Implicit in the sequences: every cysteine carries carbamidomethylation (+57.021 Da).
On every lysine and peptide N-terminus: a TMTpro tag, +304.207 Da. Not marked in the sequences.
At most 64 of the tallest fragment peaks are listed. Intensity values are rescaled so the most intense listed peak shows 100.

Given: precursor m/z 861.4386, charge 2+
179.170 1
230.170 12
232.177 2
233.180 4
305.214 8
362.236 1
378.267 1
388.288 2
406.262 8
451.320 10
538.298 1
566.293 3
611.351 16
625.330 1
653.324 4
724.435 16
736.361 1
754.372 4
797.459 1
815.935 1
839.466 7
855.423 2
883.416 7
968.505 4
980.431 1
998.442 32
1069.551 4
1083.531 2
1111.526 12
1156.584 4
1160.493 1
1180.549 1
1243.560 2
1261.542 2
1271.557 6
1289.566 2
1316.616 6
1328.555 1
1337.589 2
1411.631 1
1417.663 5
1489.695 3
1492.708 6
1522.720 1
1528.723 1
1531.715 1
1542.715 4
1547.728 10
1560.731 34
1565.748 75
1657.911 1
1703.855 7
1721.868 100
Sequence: TCSTEDICK
Conf.: 0.99
PTMs: only the fixed ones; Formula: C58[13C]14H122N14[15N]4O25S2; Cleavages seen: 8 of 8; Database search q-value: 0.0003; Protein's organism: Python bivittatus; Measured neutral mass: 1720.863 Da; Order taken from the database: none
Interpreted peaks:
cleaved tag: 305.214
a1: 378.267
b1: 406.262
y1: 451.320
a2: 538.298
b2: 566.293
y2: 611.351
a3: 625.330
b3: 653.324
y3: 724.435
b4-H2O: 736.361
b4: 754.372
y4: 839.466
a5: 855.423
b5: 883.416
y5: 968.505
b6-H2O: 980.431
b6: 998.442
y6: 1069.551
a7: 1083.531
b7: 1111.526
y7: 1156.584
a8: 1243.560
b8: 1271.557
y8: 1316.616
prec: 1721.868

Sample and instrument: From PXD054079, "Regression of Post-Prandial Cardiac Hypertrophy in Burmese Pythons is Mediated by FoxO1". Species of origin: Python bivittatus. Sample details: material: heart ventricle tissue; mixed: pooled feeding timepoints (TMT multiplex). Peptides were generated by digestion with trypsin. Tandem mass spectra were obtained on Q Exactive HF-X. Processing: isotope clusters collapsed and converted to charge 1; other peaks left as measured.